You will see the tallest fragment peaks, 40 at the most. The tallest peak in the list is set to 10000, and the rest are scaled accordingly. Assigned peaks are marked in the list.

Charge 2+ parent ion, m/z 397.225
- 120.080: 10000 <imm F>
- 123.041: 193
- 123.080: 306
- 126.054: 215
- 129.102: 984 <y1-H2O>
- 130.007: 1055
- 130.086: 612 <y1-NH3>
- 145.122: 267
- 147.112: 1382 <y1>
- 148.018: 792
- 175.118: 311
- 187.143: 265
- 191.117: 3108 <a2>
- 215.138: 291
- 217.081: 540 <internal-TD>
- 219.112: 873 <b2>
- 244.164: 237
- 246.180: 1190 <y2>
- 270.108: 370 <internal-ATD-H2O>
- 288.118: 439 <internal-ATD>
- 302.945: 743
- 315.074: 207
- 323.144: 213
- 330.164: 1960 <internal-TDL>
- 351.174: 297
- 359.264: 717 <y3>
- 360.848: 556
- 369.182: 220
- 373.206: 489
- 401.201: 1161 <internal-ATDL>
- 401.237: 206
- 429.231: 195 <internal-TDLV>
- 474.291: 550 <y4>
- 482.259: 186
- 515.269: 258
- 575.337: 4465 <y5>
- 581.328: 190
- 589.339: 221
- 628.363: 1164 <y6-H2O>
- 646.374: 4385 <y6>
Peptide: FATDLVK (prob. 0.99)
Modifications: none
Theoretical neutral mass: 792.4382 Da
Backbone bonds with an ion: 6 of 6
Precursor neutral mass: 792.435 Da
Residues whose order the peaks leave open: none

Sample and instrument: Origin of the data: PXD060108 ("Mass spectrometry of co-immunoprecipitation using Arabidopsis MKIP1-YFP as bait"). Derived from Arabidopsis thaliana. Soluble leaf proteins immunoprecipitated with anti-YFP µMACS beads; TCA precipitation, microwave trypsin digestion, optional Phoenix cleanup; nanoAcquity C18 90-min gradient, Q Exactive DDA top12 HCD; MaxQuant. The sample: strain: Col-0; extract: anti-YFP co-immunoprecipitate. Digested with trypsin. The instrument used was Q Exactive. Fragment m/z values are singly charged equivalents where a charge could be assigned, and as recorded otherwise.